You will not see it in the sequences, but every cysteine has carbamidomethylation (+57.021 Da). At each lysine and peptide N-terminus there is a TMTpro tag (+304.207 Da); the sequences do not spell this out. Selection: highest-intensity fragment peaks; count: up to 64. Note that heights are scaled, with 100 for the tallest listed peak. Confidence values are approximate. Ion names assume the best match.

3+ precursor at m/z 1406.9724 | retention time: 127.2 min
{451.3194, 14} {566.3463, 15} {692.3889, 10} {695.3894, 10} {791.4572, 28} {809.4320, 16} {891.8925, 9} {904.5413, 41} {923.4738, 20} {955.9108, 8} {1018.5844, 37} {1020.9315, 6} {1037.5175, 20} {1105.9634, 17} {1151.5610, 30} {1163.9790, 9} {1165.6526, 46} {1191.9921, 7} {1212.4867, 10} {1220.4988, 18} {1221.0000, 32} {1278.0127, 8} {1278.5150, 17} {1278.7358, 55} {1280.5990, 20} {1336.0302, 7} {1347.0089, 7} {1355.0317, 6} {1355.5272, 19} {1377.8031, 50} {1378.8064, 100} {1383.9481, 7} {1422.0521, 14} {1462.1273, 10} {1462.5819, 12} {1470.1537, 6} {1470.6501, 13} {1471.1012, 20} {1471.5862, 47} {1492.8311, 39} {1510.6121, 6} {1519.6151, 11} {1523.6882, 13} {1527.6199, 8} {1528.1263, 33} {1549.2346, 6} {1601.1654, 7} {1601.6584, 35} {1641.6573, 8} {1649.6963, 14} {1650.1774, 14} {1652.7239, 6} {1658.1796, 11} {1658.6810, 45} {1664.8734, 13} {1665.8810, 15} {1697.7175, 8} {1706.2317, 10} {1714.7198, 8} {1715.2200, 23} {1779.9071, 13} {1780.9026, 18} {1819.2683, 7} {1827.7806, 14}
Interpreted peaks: y1 at 451.3194, y2 at 566.3463, y3 at 695.3894, y4 at 809.4320, y5 at 923.4738, y6 at 1037.5175, y7 at 1151.5610, y8 at 1280.5990, y10 at 1523.6882, y11 at 1652.7239, y13^2+ at 955.9108, y16^2+ at 1105.9634, y18^2+ at 1191.9921, y19^2+ at 1220.4988, y20^2+ at 1278.0127, y25^2+ at 1527.6199, y26^2+ at 1601.1654, y27^2+ at 1658.1796, y28^2+ at 1714.7198, b4 at 692.3889, b5 at 791.4572, b6 at 904.5413, b7 at 1018.5844, b8 at 1165.6526, b9 at 1278.7358, b10 at 1377.8031, b11 at 1492.8311, b13 at 1664.8734, b14 at 1779.9071, y22-H2O^2+ at 1355.0317, y22-NH3^2+ at 1355.5272, y24-NH3^2+ at 1462.5819, y30-H2O^2+ at 1819.2683, y19^2+ 13C at 1221.0000, y20^2+ 13C at 1278.5150, b13 13C at 1665.8810, y28^2+ 13C at 1715.2200, b14 13C at 1780.9026
What it could be:
1. SATQVLNFLVN[+0.9840]GDDGGDGNEEEENEENNNNEDK (98%)
Theoretical neutral mass: 4217.8878 Da
Precursor error: +1.8 ppm
Explained intensity: 61%
Cleavages seen: 23 of 32
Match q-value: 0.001
Taxon: Plasmodium falciparum
Neutral mass: 4217.895 Da

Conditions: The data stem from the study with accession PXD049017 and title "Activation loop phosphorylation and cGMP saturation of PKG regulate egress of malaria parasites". Species of origin: Plasmodium falciparum 3D7. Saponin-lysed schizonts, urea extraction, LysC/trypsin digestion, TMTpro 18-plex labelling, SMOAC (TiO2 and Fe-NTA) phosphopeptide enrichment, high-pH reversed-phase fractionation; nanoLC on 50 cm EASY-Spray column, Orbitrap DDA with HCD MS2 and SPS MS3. Peptides were generated by digestion with trypsin. Tandem mass spectra were obtained on Orbitrap Eclipse by means of CID fragmentation.